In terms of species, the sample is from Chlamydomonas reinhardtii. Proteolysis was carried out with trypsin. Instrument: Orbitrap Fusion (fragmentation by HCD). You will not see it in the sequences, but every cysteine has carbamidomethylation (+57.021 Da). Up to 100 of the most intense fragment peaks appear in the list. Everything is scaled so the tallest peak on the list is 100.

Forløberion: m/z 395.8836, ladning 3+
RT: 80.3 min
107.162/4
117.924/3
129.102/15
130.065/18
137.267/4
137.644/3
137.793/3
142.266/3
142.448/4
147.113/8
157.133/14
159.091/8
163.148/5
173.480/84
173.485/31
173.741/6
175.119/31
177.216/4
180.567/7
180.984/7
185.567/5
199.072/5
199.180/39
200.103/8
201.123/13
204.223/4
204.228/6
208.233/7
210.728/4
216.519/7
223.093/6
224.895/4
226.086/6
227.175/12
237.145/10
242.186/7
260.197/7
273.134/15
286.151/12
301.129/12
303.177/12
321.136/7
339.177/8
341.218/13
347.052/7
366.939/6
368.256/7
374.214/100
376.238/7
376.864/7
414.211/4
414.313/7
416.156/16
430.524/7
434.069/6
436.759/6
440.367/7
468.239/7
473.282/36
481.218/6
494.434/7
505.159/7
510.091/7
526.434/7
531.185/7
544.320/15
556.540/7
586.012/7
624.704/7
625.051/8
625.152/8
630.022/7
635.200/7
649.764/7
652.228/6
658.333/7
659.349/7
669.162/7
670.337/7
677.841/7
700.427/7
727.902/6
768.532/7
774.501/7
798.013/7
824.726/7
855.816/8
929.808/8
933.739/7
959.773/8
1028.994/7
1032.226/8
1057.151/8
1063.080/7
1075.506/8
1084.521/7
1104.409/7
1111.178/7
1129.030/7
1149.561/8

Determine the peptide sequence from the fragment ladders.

Precursor at m/z 395.8836 and 3+, hence neutral mass 1184.629 Da.

We read the y series from the C-terminus, starting from water plus a proton (19.018):
y1 175.119: +156.101 = R
y2 303.177: +128.058 = Q
y3 374.214: +71.037 = A
y4 473.282: +99.068 = V
y5 544.320: +71.038 = A
y6 659.349: +115.029 = D
Going from the last y ion to the whole peptide (MH+): 526.29 = residues left unassigned

b series (read from the N-terminus; start 1.007, a proton):
b2 227.175: +226.168 = a gap consistent with L/I + L/I
b3 341.218: +114.043 = N

Given the precursor mass, the b ion at 341.218 and the y ion at 659.349 break bonds that are 186.08 apart: W

Result: [226.168 Da]NWDAVAQR, incomplete where a mass is shown.

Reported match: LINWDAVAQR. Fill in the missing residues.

The gap of 226.168 is LI, calculated 226.168.
Whole peptide: calculated 1184.630 Da, measured 1184.629.

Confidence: 99%
Ions assigned: 159.091 (immonium W) | 175.119 (y(1)) | 199.180 (a(2)) | 227.175 (b(2)) | 237.145 (y(4)++) | 286.151 (y(2)-NH3) | 303.177 (y(2)) | 341.218 (b(3)) | 374.214 (y(3)) | 414.211 (y(7)-H2O++) | 416.156 (NWD internal) | 473.282 (y(4)) | 544.320 (y(5)) | 659.349 (y(6))